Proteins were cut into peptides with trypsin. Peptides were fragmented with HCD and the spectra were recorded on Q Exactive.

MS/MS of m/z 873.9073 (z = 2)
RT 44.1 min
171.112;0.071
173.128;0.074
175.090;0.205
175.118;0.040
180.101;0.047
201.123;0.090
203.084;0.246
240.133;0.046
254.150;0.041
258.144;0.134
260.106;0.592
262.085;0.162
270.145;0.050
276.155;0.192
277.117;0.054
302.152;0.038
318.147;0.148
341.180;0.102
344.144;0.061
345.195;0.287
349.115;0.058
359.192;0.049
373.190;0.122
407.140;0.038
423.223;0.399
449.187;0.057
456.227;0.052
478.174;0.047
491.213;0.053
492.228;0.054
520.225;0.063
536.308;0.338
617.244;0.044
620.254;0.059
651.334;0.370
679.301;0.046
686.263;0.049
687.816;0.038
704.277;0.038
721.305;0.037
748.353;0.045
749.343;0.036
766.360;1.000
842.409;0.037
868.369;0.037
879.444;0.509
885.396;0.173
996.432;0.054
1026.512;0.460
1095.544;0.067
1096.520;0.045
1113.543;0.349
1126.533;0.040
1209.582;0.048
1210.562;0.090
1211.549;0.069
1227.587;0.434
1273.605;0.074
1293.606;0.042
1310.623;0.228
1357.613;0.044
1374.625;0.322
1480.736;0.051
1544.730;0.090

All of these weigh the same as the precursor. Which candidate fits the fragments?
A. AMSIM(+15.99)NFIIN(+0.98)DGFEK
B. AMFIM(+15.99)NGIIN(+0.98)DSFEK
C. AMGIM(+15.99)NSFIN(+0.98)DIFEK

Candidate C: AMGIM(+15.99)NSFIN(+0.98)DIFEK. Matched b and y ions by option: 4 for A, 4 for B and 18 for C.

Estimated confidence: 99%
What each peak is:
| m/z | ion |
|---|---|
| 276.155 | y2+ |
| 423.223 | y3+ |
| 536.308 | y4+ |
| 651.334 | y5+ |
| 766.360 | y6+ |
| 879.444 | y7+ |
| 1026.512 | y8+ |
| 1113.543 | y9+ |
| 1227.587 | y10+ |
| 1374.625 | y11+ |
| 687.816 | y11++ |
| 1544.730 | y13+ |
| 203.084 | b2+ |
| 260.106 | b3+ |
| 373.190 | b4+ |
| 520.225 | b5+ |
| 721.305 | b7+ |
| 868.369 | b8+ |
| 258.144 | y2-H2O+ |
| 748.353 | y6-H2O+ |
| 1095.544 | y9-H2O+ |
| 1096.520 | y9-NH3+ |
| 1209.582 | y10-H2O+ |
| 1210.562 | y10-NH3+ |
| 1310.623 | y11-CH4SO+ |
| 679.301 | y11-NH3++ |
| 1480.736 | y13-CH4SO+ |
| 456.227 | b5-CH4SO+ |
| 617.244 | b6-NH3+ |
| 704.277 | b7-NH3+ |
| 175.090 | a2+ |
| 345.195 | a4+ |
| 492.228 | a5+ |
| 171.112 | internal GI |
| 262.085 | internal M(+15.99)N |
| 277.117 | internal FE |
| 302.152 | internal MGI |
| 318.147 | internal GIM(+15.99) |
| 344.144 | internal IN(+0.98)D |
| 349.115 | internal M(+15.99)NS |
| 449.187 | internal MGIM(+15.99) |
| 491.213 | internal FIN(+0.98)D |